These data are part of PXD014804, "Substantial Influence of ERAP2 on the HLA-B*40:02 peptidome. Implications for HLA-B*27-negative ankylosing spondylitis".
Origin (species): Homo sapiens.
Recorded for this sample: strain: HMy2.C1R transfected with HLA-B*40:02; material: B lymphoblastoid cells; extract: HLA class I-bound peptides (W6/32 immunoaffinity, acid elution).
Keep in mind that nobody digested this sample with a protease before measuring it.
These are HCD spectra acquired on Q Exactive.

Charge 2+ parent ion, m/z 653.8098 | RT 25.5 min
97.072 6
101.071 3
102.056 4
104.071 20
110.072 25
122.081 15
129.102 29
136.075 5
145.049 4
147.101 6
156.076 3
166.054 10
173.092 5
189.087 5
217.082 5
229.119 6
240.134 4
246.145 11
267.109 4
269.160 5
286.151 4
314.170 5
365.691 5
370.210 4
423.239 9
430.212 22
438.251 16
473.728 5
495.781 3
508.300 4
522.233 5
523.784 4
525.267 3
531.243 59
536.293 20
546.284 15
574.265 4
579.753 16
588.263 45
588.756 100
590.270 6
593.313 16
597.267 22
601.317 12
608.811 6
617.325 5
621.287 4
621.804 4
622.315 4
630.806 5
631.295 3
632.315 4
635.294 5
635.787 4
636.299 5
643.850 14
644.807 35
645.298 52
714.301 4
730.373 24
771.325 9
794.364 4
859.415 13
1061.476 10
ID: REHLGHESDNL (0.99)
Modified residues: none
Calculated monoisotopic mass: 1305.6062 Da
Precursor error: -0.9 ppm
Protein match: Anamorsin (CIAPIN1, Q6FI81)
Species: Homo sapiens
Observed mass: 1305.605 Da
Order not shown by the fragments: R1-E2, H3-L4
Annotation: 102.056 immonium E | 110.072 immonium H | 189.087 int ES-CO | 217.082 int ES | 229.119 y2-NH3 | 246.145 y2 | 267.109 int EH | 286.151 b2 | 365.691 b6 2+ | 430.212 b7 2+ | 473.728 b8 2+ | 508.300 a4 | 522.233 b9-H2O 2+ | 531.243 b9 2+ | 536.293 b4 | 579.753 b10-NH3 2+ | 588.263 b10 2+ | 593.313 b5 | 644.807 prec-H2O 2+ | 645.298 prec-NH3 2+ | 714.301 y6 | 730.373 b6 | 771.325 y7 | 859.415 b7 | 1061.476 b9